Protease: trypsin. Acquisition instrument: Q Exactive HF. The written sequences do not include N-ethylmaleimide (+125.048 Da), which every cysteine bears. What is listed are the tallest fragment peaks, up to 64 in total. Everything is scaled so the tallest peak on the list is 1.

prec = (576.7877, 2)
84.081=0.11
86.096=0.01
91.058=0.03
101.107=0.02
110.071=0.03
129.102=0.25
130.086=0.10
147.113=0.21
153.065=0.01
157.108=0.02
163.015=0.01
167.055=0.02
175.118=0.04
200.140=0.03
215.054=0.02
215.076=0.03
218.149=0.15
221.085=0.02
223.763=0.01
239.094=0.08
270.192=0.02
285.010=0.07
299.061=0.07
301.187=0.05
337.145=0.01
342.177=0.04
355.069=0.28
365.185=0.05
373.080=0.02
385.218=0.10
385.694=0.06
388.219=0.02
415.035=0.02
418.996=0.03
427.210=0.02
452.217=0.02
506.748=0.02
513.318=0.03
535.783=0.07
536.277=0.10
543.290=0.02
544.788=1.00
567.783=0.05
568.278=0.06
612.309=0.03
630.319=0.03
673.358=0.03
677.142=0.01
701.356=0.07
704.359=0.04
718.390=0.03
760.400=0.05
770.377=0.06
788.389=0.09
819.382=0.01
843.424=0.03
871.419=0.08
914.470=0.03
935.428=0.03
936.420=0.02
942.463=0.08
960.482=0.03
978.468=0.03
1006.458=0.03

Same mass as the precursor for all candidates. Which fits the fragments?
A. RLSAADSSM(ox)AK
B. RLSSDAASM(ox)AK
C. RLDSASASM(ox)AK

Answer: C, RLDSASASM(ox)AK.

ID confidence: secure
Fragment ions: 84.081 -> Imm-K-NH3 | 86.096 -> Imm-L/I | 101.107 -> Imm-K | 129.102 -> y1-H2O | 130.086 -> y1-NH3 | 147.113 -> y1 | 200.140 -> y2-H2O | 218.149 -> y2 | 270.192 -> b2 | 301.187 -> y3-CH4SO | 342.177 -> b7-H2O(2+) | 365.185 -> y3 | 385.218 -> b3 | 385.694 -> b8-H2O(2+) | 388.219 -> y4-CH4SO | 452.217 -> y4 | 543.290 -> b5 | 544.788 -> precursor-CH4SO(2+) | 567.783 -> precursor-H2O(2+) | 568.278 -> precursor-NH3(2+) | 612.309 -> b6-H2O | 630.319 -> b6 | 673.358 -> a7 | 701.356 -> b7 | 704.359 -> y8-CH4SO | 770.377 -> b8-H2O | 788.389 -> b8 | 819.382 -> y9-CH4SO | 935.428 -> b9 | 942.463 -> b10-CH4SO | 978.468 -> a10 | 1006.458 -> b10